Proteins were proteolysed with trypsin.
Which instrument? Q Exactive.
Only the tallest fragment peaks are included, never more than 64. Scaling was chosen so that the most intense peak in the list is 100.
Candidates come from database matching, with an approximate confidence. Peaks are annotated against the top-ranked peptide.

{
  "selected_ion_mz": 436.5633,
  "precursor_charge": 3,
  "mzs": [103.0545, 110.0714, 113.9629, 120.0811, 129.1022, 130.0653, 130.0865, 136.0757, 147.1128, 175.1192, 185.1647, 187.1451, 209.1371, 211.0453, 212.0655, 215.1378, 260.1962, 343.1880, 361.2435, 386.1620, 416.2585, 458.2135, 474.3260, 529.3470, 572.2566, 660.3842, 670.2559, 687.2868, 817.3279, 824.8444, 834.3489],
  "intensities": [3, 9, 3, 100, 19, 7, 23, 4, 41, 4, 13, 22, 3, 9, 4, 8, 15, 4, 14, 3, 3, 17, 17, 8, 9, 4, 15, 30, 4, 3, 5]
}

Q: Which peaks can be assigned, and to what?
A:
y(1) +K	147.1128
y(2) +I	260.1962
y(3) +T	361.2435
y(4) +L	474.3260
b(2) +RW	343.1880
b(3) +D	458.2135
b(4) +N	572.2566
b(5) +D	687.2868
b(6) +F	834.3489
y(1)-H2O	129.1022
y(1)-NH3	130.0865
b(5)-NH3	670.2559
b(6)-NH3	817.3279
internal LT-CO	187.1451
internal LT	215.1378
immonium F	120.0811

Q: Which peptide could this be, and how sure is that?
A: RWDNDFLTIK
Assignment confidence: confident